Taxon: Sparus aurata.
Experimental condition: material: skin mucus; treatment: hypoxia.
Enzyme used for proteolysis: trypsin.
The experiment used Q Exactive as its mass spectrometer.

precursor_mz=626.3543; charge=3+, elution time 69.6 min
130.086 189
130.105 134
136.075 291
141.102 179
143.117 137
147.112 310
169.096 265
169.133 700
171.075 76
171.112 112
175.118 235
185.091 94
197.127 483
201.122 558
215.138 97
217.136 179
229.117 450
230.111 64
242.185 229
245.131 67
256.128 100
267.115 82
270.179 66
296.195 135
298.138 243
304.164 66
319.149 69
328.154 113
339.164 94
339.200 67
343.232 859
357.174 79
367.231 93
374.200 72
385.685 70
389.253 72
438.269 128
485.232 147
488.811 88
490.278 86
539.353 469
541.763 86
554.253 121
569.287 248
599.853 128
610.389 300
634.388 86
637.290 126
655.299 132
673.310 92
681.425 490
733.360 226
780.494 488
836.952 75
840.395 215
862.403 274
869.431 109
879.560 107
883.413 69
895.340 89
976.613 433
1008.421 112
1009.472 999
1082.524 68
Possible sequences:
* VEPASTQSTPVVAAPVPVK, good, 90%
Intensity explained: 45%; Bonds covered: 9 of 18; Protein's organism: Sparus aurata; Observed mass: 1876.041 Da
Assigned peaks: 130.086 (y(1)-NH3), 147.112 (y(1)), 201.122 (a(2)), 229.117 (b(2)), 256.128 (int PAS), 270.179 (y(5)++), 296.195 (int PVV), 298.138 (int EPA), 339.200 (int VAAP), 343.232 (y(3)), 357.174 (int PAST), 367.231 (int PVVA), 438.269 (int PVVAA), 485.232 (int PASTQ), 488.811 (y(10)++), 539.353 (y(5)), 610.389 (y(6)), 681.425 (y(7)), 780.494 (y(8)), 879.560 (y(9)), 883.413 (b(9)-H2O), 976.613 (y(10))